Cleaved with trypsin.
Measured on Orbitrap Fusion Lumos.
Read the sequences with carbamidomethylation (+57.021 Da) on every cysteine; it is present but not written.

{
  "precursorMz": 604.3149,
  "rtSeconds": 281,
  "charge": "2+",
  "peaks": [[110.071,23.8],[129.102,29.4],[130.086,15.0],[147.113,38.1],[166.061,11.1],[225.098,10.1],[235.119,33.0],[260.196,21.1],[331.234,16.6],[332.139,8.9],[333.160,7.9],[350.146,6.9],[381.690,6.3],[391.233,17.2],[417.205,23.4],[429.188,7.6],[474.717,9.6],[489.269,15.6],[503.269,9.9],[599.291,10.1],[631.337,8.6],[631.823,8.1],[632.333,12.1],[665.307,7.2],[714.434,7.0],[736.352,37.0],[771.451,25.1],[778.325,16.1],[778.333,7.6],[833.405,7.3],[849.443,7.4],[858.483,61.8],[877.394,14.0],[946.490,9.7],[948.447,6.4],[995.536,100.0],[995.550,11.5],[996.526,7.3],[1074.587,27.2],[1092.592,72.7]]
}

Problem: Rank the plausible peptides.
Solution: DPHSGHFVALK, very strong, 99%

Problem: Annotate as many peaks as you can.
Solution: {"imm. H": 110.071, "y1-H2O": 129.102, "y1-NH3": 130.086, "y1": 147.113, "internal HS": 225.098, "internal PH": 235.119, "y2": 260.196, "y3": 331.234, "b3-H2O": 332.139, "b3": 350.146, "internal SGHF": 429.188, "b9++": 474.717, "y9-H2O++": 489.269, "y6": 714.434, "y7": 771.451, "b7": 778.325, "y8": 858.483, "b8": 877.394, "y9": 995.536, "y10-H2O": 1074.587, "y10": 1092.592}

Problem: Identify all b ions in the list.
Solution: b3, b7, b8 and b9.

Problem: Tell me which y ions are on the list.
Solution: y1, y2, y3, y6, y7, y8, y9 and y10.

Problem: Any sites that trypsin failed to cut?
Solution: No missed cleavages.